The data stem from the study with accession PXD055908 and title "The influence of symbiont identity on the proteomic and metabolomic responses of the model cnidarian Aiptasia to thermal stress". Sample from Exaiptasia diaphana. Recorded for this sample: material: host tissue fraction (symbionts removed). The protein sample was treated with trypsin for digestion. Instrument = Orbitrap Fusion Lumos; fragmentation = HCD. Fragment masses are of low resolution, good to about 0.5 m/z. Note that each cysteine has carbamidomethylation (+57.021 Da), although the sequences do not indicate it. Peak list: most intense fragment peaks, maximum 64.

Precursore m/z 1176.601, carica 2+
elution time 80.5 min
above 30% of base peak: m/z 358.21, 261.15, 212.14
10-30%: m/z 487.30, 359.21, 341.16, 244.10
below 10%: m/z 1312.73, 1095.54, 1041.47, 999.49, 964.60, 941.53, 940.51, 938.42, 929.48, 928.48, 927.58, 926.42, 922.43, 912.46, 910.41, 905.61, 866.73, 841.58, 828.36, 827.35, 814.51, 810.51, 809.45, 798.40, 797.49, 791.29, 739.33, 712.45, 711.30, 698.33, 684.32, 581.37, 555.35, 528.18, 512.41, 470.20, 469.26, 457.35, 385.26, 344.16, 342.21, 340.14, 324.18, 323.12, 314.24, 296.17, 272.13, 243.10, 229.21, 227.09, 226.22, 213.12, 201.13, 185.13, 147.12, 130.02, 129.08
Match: ISIALNNDVEAGDLLIDVEPNQ
Conf.: 99%
Lower-ranked matches: n/a
Mods: none | Theoretical neutral mass: 2351.1856 Da | Order not shown by the fragments: I1-S2, L5-D8, E10-D13, I16-V18
Interpreted peaks:
147.12  y1
261.15  y2
358.21  y3
487.30  y4
814.51  y7
927.58  y8
201.13  b2
314.24  b3
385.26  b4
841.58  b8
940.51  b9
1312.73  b13
129.08  y1-H2O
130.02  y1-NH3
243.10  y2-H2O
244.10  y2-NH3
340.14  y3-H2O
341.16  y3-NH3
469.26  y4-H2O
684.32  y6-NH3
797.49  y7-NH3
296.17  b3-H2O
359.21  y3 13C
941.53  b9 13C